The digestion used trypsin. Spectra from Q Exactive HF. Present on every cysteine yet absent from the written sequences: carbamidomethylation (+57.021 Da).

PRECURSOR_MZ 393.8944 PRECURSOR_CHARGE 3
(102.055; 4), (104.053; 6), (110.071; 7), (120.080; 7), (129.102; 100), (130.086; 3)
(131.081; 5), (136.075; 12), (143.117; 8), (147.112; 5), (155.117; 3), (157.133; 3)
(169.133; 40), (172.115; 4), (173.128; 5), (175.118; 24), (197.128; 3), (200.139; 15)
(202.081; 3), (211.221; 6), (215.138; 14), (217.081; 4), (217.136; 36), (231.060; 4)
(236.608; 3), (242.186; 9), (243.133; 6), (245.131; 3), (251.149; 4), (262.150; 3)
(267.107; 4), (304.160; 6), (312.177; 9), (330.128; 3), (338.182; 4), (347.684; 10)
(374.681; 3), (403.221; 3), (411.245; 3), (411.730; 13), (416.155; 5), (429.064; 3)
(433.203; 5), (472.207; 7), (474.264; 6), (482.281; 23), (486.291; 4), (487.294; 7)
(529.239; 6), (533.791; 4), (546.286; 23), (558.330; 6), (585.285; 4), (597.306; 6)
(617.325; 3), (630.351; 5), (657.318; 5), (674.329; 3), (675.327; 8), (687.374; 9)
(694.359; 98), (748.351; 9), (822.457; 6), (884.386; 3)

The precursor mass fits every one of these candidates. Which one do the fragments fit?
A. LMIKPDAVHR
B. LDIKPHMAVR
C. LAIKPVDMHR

Pick A, LMIKPDAVHR. Matched b and y ion counts: 11 for A, 2 for B and 4 for C.

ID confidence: secure
Fragment annotation: y1 (175.118); y2 (312.177); y3 (411.245); y4 (482.281); y5 (597.306); y6 (694.359); y6^2 (347.684); y7 (822.457); y7^2 (411.730); y9^2 (533.791); b2 (245.131); y7-17^2 (403.221); a2 (217.136); imm M (104.053); imm H (110.071)